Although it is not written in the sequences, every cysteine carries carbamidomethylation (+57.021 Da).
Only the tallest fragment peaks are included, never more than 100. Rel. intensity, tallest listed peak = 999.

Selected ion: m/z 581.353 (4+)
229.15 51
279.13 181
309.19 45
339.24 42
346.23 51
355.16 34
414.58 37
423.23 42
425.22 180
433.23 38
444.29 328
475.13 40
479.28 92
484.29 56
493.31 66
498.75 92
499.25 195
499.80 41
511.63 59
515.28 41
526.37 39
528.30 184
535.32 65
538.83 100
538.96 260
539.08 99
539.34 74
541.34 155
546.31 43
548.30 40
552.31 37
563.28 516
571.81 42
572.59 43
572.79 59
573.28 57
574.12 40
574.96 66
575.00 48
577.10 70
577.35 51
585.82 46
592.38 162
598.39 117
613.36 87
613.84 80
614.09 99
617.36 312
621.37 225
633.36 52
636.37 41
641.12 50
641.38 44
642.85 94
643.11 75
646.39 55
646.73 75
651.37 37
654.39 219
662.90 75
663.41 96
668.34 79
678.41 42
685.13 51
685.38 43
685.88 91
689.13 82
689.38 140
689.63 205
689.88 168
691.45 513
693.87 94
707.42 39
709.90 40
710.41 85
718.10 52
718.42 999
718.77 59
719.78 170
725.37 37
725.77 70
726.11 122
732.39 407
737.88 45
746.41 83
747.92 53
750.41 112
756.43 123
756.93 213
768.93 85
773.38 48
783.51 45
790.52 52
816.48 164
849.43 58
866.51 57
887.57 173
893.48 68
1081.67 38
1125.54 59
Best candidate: GISKVLGKGQLPEQPVVVKAKF
Match confidence: 99%
Calculated monoisotopic mass: 2321.3835 Da
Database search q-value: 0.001
Order taken from the database: G1-I2, S3-K4, G7-K8, G9-L11, P12-E13, K19-K21
Peak labels: y4 = 493.31 | y5 = 592.38 | y6 = 691.45 | y6 2+ = 346.23 | y7 = 790.52 | y8 = 887.57 | y8 2+ = 444.29 | y11 2+ = 621.37 | y11 3+ = 414.58 | y17 3+ = 613.36 | y18 3+ = 646.39 | y20 3+ = 718.10 | y20 4+ = 538.83 | b6 = 598.39 | b8 = 783.51 | b11 = 1081.67 | b11 2+ = 541.34 | b13 2+ = 654.39 | b14 2+ = 718.42 | b14 3+ = 479.28 | b15 3+ = 511.63 | b16 2+ = 816.48 | b21 3+ = 719.78 | y9-NH3 2+ = 499.80 | b14-NH3 2+ = 709.90 | precursor-NH3 4+ = 577.10 | int. PEQ = 355.16 | y20 4+ isotope = 539.08 | precursor-NH3 4+ isotope = 577.35 | y18 3+ isotope = 646.73

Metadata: This sample is of Chlamydomonas reinhardtii origin. Experimental condition: run type: fraction series; strain: UTEX 90; material: whole-cell native extract; treatment: DSSO crosslinking (0.5 mM, 1 hour); extract: size exclusion chromatography fraction of native extract; fraction: SEC fraction 6. Enzyme: chymotrypsin. Instrument used: Orbitrap Fusion Lumos. Fragmentation used: CID.